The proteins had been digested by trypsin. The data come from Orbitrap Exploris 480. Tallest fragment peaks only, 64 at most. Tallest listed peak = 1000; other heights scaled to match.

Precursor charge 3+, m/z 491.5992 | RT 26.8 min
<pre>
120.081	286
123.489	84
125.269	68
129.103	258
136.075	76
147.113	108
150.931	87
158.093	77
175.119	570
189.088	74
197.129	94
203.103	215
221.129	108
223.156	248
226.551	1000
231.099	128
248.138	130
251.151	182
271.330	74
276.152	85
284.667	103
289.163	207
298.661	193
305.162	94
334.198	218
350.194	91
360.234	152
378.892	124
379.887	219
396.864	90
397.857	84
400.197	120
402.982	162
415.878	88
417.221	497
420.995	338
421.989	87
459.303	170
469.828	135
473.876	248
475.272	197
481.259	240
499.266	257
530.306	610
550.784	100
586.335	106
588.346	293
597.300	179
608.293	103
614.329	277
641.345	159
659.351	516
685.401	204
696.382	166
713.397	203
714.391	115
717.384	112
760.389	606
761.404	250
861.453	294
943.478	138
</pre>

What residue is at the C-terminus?
The residue is arginine (R).

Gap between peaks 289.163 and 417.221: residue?
A gap of 128.058 fits glutamine (Q), residue mass 128.059.

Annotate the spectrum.
y1 at 175.119; y2 at 289.163; y3 at 417.221; y4 at 530.306; y5 at 659.351; y6 at 760.389; b5 at 614.329; b6 at 713.397; b8 at 943.478; y1-NH3 at 158.093; y3-NH3 at 400.197; y5-H2O at 641.345; b4-H2O 2+ at 248.138; b5-NH3 at 597.300; b5-H2O 2+ at 298.661; a5 at 586.335; a6 at 685.401

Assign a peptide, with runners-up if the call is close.
  QLRDTVTEIQNR | very strong
Likely interfering peptide: HITFIGSEEVGRK, charge 3, m/z 491.60; its peaks: y1 at 147.113; b2 at 251.151; y3 at 360.234; y4 at 459.303; b4 at 499.266; y5 at 588.346